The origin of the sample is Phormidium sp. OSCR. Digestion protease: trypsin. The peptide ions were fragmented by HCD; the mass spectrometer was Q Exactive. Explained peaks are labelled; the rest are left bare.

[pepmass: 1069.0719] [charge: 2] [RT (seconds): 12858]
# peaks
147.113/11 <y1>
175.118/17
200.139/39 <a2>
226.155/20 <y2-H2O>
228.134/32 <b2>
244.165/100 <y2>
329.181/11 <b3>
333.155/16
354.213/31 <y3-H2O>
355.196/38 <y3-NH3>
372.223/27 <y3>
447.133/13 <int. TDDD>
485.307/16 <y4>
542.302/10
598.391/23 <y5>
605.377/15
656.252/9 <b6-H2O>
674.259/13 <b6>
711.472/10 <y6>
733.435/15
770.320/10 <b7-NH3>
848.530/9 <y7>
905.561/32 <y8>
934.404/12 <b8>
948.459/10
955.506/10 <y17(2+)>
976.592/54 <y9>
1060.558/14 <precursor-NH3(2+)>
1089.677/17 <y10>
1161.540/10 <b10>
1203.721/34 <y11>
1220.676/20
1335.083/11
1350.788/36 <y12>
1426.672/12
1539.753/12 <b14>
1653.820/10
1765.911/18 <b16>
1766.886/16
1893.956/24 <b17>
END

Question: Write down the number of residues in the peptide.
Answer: It contains 19 residues.

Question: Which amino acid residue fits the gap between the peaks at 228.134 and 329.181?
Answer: Gap 101.047: threonine (T), residue mass 101.048.

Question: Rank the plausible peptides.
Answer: NLTDDDLFNIAGHILIQPK, 0.99

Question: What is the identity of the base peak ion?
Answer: That's y2 at m/z 244.165, in other words the last 2 residues (PK), charge 1+.

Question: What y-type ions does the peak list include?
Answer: y1, y2, y3, y4, y5, y6, y7, y8, y9, y10, y11, y12 and y17.

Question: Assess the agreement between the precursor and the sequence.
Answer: Using the theoretical m/z of 1069.0680, one obtains an error of +3.6 ppm.

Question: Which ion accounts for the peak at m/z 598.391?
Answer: m/z 598.391 is due to y5, that is, the last 5 residues (LIQPK), charge 1+.